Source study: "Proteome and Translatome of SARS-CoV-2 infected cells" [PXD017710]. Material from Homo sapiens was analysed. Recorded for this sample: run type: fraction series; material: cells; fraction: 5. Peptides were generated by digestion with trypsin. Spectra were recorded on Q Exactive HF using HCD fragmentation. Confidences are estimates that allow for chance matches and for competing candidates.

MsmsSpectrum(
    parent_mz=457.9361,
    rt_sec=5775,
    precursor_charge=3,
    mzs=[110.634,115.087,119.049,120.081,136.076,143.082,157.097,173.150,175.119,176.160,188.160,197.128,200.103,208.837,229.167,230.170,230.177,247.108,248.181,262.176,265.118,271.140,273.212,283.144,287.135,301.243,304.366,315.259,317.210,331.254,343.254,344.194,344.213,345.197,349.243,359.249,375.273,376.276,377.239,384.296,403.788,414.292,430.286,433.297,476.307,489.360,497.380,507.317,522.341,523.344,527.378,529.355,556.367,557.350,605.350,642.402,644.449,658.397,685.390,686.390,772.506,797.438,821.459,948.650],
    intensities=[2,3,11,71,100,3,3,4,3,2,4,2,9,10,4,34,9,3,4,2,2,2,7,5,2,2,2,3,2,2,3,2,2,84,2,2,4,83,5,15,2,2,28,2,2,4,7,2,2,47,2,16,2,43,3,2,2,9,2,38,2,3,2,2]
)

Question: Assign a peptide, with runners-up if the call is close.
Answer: [TMT6plex]-DLVEYFK[TMT6plex] - 90%

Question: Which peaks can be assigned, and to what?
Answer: 120.081 imm F, 136.076 imm Y, 230.170 cleaved tag, 262.176 y2²⁺, 345.197 b1, 359.249 y1-NH3, 376.276 y1, 430.286 a2, 523.344 y2, 529.355 a3, 557.350 b3, 658.397 a4, 686.390 b4, 797.438 y4-H2O

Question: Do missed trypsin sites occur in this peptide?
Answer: None were missed.

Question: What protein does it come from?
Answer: Atlastin-2 (ATL2, Q8NHH9), residues 351 to 357.